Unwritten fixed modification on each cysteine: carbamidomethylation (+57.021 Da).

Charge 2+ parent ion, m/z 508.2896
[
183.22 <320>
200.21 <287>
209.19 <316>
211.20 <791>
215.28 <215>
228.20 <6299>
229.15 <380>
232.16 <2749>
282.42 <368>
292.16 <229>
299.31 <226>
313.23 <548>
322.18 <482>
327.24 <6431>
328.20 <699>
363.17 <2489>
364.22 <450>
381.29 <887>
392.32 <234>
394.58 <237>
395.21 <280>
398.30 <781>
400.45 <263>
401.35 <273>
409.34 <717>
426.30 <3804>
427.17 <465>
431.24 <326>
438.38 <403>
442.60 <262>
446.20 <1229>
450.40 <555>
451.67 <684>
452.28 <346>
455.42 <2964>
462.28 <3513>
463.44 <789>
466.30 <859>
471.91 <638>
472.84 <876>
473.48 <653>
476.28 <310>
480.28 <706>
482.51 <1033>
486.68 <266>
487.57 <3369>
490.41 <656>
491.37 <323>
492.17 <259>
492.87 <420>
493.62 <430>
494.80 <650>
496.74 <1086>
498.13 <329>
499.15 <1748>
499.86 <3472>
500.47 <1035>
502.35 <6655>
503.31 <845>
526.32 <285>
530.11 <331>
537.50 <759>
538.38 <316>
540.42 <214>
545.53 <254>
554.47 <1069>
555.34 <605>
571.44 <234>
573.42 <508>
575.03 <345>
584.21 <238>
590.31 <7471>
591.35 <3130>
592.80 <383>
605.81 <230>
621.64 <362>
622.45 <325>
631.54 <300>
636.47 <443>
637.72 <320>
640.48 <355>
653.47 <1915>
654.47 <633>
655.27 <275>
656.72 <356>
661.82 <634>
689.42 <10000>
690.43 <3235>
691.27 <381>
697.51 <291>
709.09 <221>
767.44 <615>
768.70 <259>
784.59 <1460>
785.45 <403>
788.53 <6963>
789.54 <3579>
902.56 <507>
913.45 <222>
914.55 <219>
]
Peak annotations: 200.21 = a2 | 211.20 = b2-NH3 | 228.20 = b2 | 232.16 = y2 | 299.31 = a3 | 327.24 = b3 | 363.17 = y3 | 364.22 = y3 iso1 | 409.34 = b4-NH3 | 426.30 = b4 | 427.17 = b4 iso1 | 462.28 = y4 | 463.44 = y4 iso1 | 499.15 = p-H2O++ | 554.47 = b5 | 590.31 = y5 | 591.35 = y5 iso1 | 636.47 = b6-NH3 | 653.47 = b6 | 654.47 = b6 iso1 | 689.42 = y6 | 690.43 = y6 iso1 | 767.44 = b7-NH3 | 784.59 = b7 | 785.45 = b7 iso1 | 788.53 = y7 | 789.54 = y7 iso1 | 902.56 = y8
ID: INVVQVMGR
Match probability: 0.99
Chemical formula: C43H78N14O12S; Monoisotopic mass: 1014.5644 Da; Protein: ATP-dependent 6-phosphofructokinase (pfkA, A0AAC9QW46); Location: 162-170; Residues the ladder does not order: G8-R9

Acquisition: The sample material stems from Eubacterium limosum. Cells lysed (RIPA, urea/thiourea), TCA precipitated, reduced, alkylated, trypsin digested; online 2D LC (high-pH C18 in 8 fractions, then low-pH C18) on Orbitrap Fusion, data-dependent MS/MS. Sample details: strain: ATCC 8486; genome: CP019962.1; material: cells; treatment: gamma-butyrobetaine as growth substrate; dose: 50 mM; medium: defined anaerobic low salt medium. The digestion used trypsin. Spectra from Orbitrap Fusion. Fragment m/z values are accurate only to about 0.5.